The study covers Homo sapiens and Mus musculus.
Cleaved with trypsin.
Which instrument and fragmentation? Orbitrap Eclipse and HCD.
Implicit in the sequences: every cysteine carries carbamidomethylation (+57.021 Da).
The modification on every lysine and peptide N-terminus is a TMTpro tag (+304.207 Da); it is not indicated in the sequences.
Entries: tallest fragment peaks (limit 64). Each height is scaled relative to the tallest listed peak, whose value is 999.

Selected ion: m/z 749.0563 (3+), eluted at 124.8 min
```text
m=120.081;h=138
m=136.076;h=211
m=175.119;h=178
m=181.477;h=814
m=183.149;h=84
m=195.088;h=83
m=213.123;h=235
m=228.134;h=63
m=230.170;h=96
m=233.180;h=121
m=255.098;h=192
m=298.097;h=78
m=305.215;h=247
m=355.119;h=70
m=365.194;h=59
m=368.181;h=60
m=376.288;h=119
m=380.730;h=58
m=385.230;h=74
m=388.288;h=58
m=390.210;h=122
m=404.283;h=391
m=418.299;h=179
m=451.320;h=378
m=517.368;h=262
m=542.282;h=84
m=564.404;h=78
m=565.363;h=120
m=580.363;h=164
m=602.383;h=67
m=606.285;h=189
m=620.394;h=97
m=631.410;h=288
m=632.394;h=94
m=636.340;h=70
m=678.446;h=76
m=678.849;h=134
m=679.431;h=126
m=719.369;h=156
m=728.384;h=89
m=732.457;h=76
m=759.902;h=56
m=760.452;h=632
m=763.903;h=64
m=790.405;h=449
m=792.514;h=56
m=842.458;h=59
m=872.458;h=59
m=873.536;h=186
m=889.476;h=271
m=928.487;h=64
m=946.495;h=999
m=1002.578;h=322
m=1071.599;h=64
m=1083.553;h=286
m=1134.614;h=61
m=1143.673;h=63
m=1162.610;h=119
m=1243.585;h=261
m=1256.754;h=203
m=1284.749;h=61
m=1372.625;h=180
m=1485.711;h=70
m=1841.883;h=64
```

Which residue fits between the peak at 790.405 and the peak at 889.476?
Difference 99.071, in line with valine (V) (residue mass 99.068).

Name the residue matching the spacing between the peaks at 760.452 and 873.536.
The match is leucine or isoleucine (L/I): gap 113.084, residue mass 113.084.

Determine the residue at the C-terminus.
Arginine, written R.

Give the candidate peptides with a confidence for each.
VLNELECHGVALSEQSR (99%)

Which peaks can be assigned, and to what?
175.119 (y1+) | 195.088 (internal HG) | 228.134 (internal LN) | 298.097 (internal CH) | 305.215 (cleaved tag) | 355.119 (internal CHG) | 365.194 (internal HGVA) | 376.288 (a1+) | 390.210 (y3+) | 404.283 (b1+) | 517.368 (b2+) | 542.282 (y10++) | 606.285 (y5+) | 631.410 (b3+) | 678.849 (b9++) | 719.369 (y6+) | 728.384 (b10++) | 732.457 (a4+) | 760.452 (b4+) | 763.903 (b11++) | 790.405 (y7+) | 873.536 (b5+) | 889.476 (y8+) | 928.487 (b14++) | 946.495 (y9+) | 1002.578 (b6+) | 1083.553 (y10+) | 1134.614 (a7+) | 1162.610 (b7+) | 1243.585 (y11+) | 1372.625 (y12+) | 1485.711 (y13+) | 1841.883 (y16+)

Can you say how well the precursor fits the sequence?
theoretical_mz=749.0571; error=-1.0 ppm.

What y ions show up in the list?
y1, y3, y5, y6, y7, y8, y9, y10, y11, y12, y13 and y16.